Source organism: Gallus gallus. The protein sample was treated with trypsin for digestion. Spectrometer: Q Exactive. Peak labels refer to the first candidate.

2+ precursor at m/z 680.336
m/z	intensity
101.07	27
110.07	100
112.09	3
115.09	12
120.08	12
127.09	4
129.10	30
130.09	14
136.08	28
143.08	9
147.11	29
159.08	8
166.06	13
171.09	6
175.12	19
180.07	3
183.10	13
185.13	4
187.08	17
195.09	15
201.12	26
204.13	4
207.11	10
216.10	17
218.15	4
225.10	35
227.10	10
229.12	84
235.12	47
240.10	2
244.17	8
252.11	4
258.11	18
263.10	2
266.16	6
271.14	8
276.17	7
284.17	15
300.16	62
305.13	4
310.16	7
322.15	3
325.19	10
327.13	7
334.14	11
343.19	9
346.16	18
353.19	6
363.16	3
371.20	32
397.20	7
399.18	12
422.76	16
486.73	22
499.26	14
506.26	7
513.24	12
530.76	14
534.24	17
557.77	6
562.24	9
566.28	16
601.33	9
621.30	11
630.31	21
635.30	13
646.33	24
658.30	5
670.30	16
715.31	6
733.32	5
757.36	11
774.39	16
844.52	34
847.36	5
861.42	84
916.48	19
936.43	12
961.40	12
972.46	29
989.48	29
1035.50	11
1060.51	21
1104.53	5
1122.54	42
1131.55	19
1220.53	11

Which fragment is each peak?
y2 +HK 284.17; y3 +S 371.20; y4 +Q 499.26; y5 +F 646.33; y6 +Q 774.39; y9 +AQS 1060.51; y9++ 530.76; y10 +A 1131.55; y10++ 566.28; b2 +LD 229.12; b3 +A 300.16; y1-NH3 130.09; y2-H2O 266.16; y6-NH3 757.36; y8-NH3++ 486.73; y10-NH3++ 557.77; a2 201.12; AA-CO internal 115.09; AA internal 143.08; SH internal 225.10; AAQ internal 271.14; SQF internal 363.16; imm H 110.07; imm F 120.08

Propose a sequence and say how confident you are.
- LDAAQSQFQSHK, 0.99